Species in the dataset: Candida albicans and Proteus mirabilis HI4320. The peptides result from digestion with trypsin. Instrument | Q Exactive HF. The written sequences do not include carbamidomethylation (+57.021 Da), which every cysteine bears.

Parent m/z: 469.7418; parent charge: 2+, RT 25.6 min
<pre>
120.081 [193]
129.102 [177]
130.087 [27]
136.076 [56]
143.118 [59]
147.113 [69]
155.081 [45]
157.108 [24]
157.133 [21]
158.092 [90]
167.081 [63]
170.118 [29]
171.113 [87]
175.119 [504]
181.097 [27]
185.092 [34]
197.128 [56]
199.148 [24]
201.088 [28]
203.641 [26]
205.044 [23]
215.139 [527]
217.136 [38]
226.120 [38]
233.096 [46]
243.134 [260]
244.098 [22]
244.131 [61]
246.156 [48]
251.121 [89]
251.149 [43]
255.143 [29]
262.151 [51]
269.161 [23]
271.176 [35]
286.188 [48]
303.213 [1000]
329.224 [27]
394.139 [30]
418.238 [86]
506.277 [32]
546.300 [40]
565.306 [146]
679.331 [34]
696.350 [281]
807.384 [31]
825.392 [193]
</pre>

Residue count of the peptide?
Peptide length = 7 residues.

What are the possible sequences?
LEMFDKR, confident, 99%

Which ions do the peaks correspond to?
- 120.081: imm(F)
- 157.108: y1-H2O
- 158.092: y1-NH3
- 175.119: y1
- 215.139: a2
- 243.134: b2
- 244.131: internal DK
- 286.188: y2-NH3
- 303.213: y2
- 418.238: y3
- 565.306: y4
- 696.350: y5
- 807.384: y6-H2O
- 825.392: y6

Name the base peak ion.
The peak at m/z 303.213 comes from y2, that is, the last 2 residues (KR), charge 1+.

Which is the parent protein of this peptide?
Asparagine--tRNA ligase (asnS, B4EVB9, Proteus mirabilis), residues 400 to 406.

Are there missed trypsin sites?
The chain stayed uncut after K6, which makes 1.

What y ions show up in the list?
y1, y2, y3, y4, y5 and y6.